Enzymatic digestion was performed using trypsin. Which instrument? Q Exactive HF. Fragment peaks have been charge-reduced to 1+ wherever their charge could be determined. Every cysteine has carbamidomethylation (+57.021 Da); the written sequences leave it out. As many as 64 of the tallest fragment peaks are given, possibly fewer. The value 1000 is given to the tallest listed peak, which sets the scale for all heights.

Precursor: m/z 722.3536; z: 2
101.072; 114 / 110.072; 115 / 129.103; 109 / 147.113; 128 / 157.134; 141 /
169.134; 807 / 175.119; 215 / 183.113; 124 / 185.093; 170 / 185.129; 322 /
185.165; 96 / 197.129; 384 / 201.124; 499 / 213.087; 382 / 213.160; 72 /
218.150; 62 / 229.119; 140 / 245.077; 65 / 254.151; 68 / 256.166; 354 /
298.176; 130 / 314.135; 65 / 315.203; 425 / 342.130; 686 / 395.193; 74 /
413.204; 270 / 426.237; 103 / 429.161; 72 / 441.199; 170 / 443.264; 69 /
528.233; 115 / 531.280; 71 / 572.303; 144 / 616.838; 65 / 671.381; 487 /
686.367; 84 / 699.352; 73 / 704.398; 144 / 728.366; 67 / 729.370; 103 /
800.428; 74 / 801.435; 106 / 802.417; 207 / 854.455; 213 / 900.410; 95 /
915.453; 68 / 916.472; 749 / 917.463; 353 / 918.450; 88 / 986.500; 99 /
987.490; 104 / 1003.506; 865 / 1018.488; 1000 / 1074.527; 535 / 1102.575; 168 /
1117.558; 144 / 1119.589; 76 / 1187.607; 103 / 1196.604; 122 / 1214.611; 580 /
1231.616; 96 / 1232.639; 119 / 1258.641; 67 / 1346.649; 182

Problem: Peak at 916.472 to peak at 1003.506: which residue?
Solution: The observed gap, 87.034, agrees with the residue mass of serine (S), 87.032.

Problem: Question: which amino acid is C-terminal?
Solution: That is arginine (R).

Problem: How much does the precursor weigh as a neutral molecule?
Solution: It comes to 1442.693 Da, via (m/z − 1.00728) × 2.

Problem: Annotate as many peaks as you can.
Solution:
y1	175.119
a2	185.093
b2	213.087
a3	314.135
b3	342.130
a4	413.204
internal SPDE	429.161
b4	441.199
b5	528.233
y6	704.398
y8	916.472
y9	1003.506
y10	1102.575
y11	1231.616
y12	1346.649

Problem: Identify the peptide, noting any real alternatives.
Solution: PDEVSPDEVSTLR
Confidence: high, 99%

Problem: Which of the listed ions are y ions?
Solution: y1, y6, y8, y9, y10, y11 and y12.

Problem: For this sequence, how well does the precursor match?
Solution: The calculated m/z comes out at 722.3517, for an error of +2.6 ppm.

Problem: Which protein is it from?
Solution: Phenolphthiocerol synthesis polyketide synthase type I Pks15/1 (SRIMR7_01380, A0ABY3YSA7), residues 2 to 14.